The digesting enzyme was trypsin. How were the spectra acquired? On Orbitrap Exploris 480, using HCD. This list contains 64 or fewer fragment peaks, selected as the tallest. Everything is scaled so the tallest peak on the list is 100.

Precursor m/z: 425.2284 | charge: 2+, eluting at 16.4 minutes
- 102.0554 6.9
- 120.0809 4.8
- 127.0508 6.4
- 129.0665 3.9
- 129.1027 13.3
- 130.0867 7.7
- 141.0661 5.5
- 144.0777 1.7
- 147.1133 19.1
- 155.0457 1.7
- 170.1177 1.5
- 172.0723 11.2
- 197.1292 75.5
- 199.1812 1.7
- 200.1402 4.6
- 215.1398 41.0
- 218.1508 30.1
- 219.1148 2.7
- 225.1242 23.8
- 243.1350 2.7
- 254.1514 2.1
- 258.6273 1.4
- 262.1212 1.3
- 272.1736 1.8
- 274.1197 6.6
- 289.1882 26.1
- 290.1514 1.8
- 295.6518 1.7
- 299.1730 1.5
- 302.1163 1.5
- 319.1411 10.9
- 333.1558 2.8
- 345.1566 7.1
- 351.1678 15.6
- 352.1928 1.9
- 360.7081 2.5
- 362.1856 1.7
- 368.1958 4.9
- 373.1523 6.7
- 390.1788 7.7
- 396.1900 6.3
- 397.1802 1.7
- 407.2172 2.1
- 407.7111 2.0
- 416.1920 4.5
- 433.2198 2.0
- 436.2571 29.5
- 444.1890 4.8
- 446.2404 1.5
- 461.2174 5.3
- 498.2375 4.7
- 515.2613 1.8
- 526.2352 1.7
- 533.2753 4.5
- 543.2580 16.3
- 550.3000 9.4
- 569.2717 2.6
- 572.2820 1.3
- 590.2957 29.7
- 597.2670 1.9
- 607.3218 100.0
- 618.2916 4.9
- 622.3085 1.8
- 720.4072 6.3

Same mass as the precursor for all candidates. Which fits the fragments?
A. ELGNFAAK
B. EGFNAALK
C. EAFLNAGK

ELGNFAAK (A). b and y ions matched in the spectrum: 9 for A, 3 for B and 3 for C.

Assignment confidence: 99%
What each peak is: 147.1133 is y1; 218.1508 is y2; 289.1882 is y3; 436.2571 is y4; 550.3000 is y5; 607.3218 is y6; 720.4072 is y7; 360.7081 is y7^2; 243.1350 is b2; 129.1027 is y1-H2O; 130.0867 is y1-NH3; 200.1402 is y2-H2O; 533.2753 is y5-NH3; 590.2957 is y6-NH3; 295.6518 is y6-NH3^2; 352.1928 is y7-NH3^2; 225.1242 is b2-H2O; 396.1900 is b4-H2O; 543.2580 is b5-H2O; 102.0554 is a1; 215.1398 is a2; 144.0777 is int. GN-CO; 172.0723 is int. GN; 219.1148 is int. FA; 262.1212 is int. NF; 290.1514 is int. FAA; 319.1411 is int. GNF; 333.1558 is int. NFA; 390.1788 is int. GNFA; 120.0809 is immonium F